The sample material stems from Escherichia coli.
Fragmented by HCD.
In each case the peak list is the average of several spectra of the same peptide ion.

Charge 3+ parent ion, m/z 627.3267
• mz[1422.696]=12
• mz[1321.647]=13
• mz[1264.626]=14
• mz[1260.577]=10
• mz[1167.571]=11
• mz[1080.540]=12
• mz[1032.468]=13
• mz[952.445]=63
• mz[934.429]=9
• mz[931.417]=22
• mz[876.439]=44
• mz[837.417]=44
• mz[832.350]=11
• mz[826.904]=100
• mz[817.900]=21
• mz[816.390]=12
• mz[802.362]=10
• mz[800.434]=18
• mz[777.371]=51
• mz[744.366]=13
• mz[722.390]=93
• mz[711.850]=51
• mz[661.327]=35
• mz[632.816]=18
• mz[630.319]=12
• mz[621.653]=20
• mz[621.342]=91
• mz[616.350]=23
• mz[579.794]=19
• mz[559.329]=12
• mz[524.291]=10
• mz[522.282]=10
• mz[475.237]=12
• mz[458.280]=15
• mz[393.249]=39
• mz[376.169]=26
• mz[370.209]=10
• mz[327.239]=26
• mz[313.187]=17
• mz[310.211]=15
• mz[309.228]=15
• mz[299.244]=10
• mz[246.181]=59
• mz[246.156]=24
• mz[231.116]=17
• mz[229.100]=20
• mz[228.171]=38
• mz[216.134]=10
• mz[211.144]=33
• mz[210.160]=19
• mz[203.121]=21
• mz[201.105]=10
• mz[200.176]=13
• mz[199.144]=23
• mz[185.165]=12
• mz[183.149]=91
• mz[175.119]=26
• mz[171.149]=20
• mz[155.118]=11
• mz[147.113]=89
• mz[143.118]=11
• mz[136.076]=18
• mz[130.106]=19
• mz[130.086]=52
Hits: {"KVVMTGPSKDN[Deamidated]TPMFVK": "99%"}
Elemental formula: C83H138N20O25S2
Monoisotopic mass: 1878.9583 Da
Explained intensity: 84%
Backbone bonds with an ion: 16 of 16
Protein match: Glyceraldehyde-3-phosphate dehydrogenase A (gapA, P0A9B2)
Location: 116-132
Order not fixed by the main ion series: none
Annotated peaks:
- y1, 147.113
- y2, 246.181
- y3, 393.249
- y4, 524.291
- y5, 621.342
- y6, 722.390
- y7, 837.417
- y8, 952.445
- y9, 1080.540
- y10, 1167.571
- y11, 1264.626
- y11++, 632.816
- y12, 1321.647
- y12++, 661.327
- y13, 1422.696
- y13++, 711.850
- y14++, 777.371
- y15++, 826.904
- y16++, 876.439
- b2, 228.171
- b3, 327.239
- b4, 458.280
- b5, 559.329
- b6, 616.350
- b8, 800.434
- b10++, 522.282
- b11++, 579.794
- b12++, 630.319
- b14++, 744.366
- b15++, 817.900
- y1-NH3, 130.086
- y8-H2O, 934.429
- b2-H2O, 210.160
- b2-NH3, 211.144
- b3-H2O, 309.228
- b3-NH3, 310.211
- b3-H2O++, 155.118
- a2, 200.176
- a3, 299.244
- precursor-NH3+++, 621.653
- int. VV-CO, 171.149
- int. VV, 199.144
- int. PM-CO, 201.105
- int. VM-CO, 203.121
- int. SK, 216.134
- int. PM, 229.100
- int. VM, 231.116
- int. PSK, 313.187
- int. GPSK, 370.209
- int. PMF, 376.169
- int. PMFV, 475.237